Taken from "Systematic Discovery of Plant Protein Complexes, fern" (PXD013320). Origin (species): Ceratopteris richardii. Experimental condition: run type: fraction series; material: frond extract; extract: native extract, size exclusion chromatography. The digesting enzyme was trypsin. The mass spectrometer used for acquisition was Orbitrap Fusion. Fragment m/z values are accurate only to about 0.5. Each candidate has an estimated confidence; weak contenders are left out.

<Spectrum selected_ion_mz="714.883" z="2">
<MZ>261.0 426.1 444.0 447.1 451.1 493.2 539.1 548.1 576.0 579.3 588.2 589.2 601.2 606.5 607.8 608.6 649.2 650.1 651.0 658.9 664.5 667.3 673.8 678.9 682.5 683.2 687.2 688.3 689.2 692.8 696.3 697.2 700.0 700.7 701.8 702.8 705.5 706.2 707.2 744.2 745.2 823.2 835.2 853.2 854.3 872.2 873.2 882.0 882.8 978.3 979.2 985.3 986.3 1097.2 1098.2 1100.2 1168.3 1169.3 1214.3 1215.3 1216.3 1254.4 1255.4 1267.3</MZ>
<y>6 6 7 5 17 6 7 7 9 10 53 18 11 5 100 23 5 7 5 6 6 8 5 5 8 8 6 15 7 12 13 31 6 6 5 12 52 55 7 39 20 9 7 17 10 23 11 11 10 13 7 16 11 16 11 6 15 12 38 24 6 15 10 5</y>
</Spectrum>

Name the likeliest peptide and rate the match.
TIGGDLQGVHYIR
Confidence in the match: almost certain

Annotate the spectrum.
451.1 [y3], 588.2 [y4], 687.2 [y5], 744.2 [y6], 872.2 [y7], 985.3 [y8], 493.2 [y8++], 1100.2 [y9], 579.3 [y10++], 1214.3 [y11], 607.8 [y11++], 444.0 [b5], 978.3 [b10], 1254.4 [b12], 426.1 [b5-H2O], 539.1 [b6-H2O], 823.2 [b9-H2O], 705.5 [precursor-H2O++], 589.2 [y4 isotope], 745.2 [y6 isotope], 873.2 [y7 isotope], 979.2 [b10 isotope], 986.3 [y8 isotope], 1215.3 [y11 isotope], 1255.4 [b12 isotope]

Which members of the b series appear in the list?
b5, b10 and b12.

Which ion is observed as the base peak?
The peak at m/z 607.8 is y11++: the last 11 residues (GGDLQGVHYIR), charge 2+.

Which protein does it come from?
monodehydroascorbate reductase (NADH) (KP509_35G042000, A0A8T2QGE2), residues 190 to 202.

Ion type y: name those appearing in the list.
y3, y4, y5, y6, y7, y8, y9, y10 and y11.